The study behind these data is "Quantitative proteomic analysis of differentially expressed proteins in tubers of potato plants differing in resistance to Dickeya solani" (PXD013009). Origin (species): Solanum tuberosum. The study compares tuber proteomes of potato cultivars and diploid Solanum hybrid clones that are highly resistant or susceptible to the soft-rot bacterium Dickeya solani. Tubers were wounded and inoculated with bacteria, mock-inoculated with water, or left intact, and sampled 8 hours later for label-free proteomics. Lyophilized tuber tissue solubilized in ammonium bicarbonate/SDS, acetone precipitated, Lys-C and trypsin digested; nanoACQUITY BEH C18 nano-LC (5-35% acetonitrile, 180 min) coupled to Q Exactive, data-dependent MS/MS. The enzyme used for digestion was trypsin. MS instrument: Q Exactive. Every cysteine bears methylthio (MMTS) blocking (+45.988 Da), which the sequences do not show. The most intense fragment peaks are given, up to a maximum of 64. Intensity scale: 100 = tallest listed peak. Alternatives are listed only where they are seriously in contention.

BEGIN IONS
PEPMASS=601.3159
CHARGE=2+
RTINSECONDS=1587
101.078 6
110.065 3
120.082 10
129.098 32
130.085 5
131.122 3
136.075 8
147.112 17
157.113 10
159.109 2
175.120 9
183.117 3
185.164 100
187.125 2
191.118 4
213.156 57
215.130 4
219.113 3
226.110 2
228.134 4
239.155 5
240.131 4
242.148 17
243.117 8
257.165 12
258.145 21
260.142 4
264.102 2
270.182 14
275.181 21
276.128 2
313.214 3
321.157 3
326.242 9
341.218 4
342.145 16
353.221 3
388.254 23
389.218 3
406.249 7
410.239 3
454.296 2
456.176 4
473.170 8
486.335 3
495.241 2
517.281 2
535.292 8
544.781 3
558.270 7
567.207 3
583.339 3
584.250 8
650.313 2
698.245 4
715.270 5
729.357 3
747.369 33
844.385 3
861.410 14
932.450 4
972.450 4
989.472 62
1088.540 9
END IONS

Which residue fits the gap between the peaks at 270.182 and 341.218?
The spacing of 71.036 matches alanine (A), whose residue mass is 71.037.

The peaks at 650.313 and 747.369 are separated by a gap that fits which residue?
It works out to 97.056, which fits proline (P) (residue mass 97.053).

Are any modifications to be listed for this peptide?
No, there is none to report.

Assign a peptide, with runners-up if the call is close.
IVGANPDEMKK
P(correct): 99%

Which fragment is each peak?
mz,ion
147.112,y1
406.249,y3
535.292,y4
650.313,y5
747.369,y6
861.410,y7
932.450,y8
989.472,y9
495.241,y9²⁺
1088.540,y10
270.182,b3
341.218,b4
130.085,y1-NH3
389.218,y3-NH3
517.281,y4-H2O
729.357,y6-H2O
844.385,y7-NH3
972.450,y9-NH3
185.164,a2
228.134,internal VGA
260.142,internal MK
456.176,internal NPDE
473.170,internal PDEM